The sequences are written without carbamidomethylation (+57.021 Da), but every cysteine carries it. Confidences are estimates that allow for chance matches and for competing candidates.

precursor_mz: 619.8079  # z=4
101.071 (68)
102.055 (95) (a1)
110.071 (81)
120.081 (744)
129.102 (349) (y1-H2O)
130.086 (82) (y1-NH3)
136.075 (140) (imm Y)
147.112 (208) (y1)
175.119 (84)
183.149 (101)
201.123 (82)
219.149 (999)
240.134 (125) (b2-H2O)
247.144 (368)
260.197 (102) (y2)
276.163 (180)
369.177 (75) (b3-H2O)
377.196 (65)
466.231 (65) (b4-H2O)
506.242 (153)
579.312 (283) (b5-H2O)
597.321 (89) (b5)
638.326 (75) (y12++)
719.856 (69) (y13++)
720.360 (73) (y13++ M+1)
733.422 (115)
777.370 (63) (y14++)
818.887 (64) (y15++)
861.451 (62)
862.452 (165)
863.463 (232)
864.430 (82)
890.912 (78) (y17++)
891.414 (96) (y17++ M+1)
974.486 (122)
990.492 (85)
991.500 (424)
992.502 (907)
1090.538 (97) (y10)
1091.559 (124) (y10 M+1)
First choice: EKEPIVGST[-18.0106]DYGKDEDSAEALLK [30%] or EKEPIVGS[-18.0106]TDYGKDEDSAEALLK [5%]
The peaks do not settle the modification site.

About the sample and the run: Organisms in this study: Mus musculus and Rattus norvegicus. Recorded for this sample: material: brain membrane fraction; treatment: none (input membranes); method: Q Exactive HF-X, HCD top25. Proteins were cut into peptides with trypsin. Fragmentation type: HCD.